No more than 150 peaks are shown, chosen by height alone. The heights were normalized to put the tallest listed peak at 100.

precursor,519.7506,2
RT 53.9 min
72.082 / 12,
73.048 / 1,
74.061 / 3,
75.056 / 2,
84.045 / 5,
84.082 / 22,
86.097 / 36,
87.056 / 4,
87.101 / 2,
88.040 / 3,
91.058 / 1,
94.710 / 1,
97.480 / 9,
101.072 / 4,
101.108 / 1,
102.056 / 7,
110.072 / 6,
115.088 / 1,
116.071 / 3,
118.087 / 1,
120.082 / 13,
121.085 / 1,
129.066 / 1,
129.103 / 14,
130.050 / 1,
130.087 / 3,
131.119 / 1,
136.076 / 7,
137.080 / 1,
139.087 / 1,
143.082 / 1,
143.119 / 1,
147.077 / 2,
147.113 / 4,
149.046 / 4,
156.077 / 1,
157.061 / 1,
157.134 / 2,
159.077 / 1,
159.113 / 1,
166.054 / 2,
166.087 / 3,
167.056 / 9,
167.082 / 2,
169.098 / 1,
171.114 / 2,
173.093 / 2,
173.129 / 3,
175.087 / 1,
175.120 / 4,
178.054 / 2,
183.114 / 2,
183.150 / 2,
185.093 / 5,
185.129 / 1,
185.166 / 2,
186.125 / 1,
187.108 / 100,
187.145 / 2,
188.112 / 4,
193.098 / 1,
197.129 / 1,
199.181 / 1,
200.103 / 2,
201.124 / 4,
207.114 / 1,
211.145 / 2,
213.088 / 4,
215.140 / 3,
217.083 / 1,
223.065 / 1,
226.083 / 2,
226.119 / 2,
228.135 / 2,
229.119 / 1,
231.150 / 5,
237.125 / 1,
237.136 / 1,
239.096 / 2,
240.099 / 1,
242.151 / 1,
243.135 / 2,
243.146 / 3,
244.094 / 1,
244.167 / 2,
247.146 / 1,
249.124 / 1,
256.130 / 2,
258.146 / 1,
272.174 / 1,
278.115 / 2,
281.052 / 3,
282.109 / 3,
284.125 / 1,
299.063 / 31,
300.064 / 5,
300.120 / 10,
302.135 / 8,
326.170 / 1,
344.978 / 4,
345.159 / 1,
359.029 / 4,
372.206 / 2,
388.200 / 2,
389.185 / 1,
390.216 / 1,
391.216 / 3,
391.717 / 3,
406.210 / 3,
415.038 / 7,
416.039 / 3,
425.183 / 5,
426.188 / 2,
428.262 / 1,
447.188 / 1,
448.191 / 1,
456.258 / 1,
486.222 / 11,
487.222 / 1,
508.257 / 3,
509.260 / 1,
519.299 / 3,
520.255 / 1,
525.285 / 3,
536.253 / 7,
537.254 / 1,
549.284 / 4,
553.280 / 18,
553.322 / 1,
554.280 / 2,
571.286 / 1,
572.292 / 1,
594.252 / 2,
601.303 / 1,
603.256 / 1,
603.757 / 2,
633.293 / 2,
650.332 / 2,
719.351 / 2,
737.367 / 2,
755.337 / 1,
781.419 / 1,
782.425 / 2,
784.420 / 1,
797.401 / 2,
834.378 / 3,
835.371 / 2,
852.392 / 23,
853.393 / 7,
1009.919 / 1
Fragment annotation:
187.11	y2 +PA
302.14	y3 +D
486.22	y5 +PS
633.29	y6 +F
243.15	b2 +KN
406.21	b3 +Y
553.28	b4 +F
650.33	b5 +P
737.37	b6 +S
852.39	b7 +D
169.10	y2-H2O
284.13	y3-H2O
226.12	b2-NH3
388.20	b3-H2O
389.19	b3-NH3
536.25	b4-NH3
719.35	b6-H2O
834.38	b7-H2O
835.37	b7-NH3
101.11	a1
525.29	a4
282.11	int(PSD-H2O)
300.12	int(PSD)
425.18	int(NYF)
447.19	int(FPSD)
84.08	imm K-NH3
87.06	imm N
88.04	imm D
120.08	imm F
136.08	imm Y
121.09	imm F M+1
137.08	imm Y M+1
188.11	y2 M+1
426.19	int(NYF) M+1
487.22	y5 M+1
537.25	b4-NH3 M+1
554.28	b4 M+1
853.39	b7 M+1
Top hit: KNYFPSDPA, probability 99%
Modified residues: none; Molecular formula: C48H67N11O15; Theoretical neutral mass: 1037.4818 Da; Bonds covered: 6 of 8; Precursor neutral mass: 1037.487 Da; Specificity: one end was not made by the enzyme; Residues the ladder does not order: K1-N2, P8-A9

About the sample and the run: Protein digestion was performed with trypsin. Instrument = Q Exactive; fragmentation = HCD.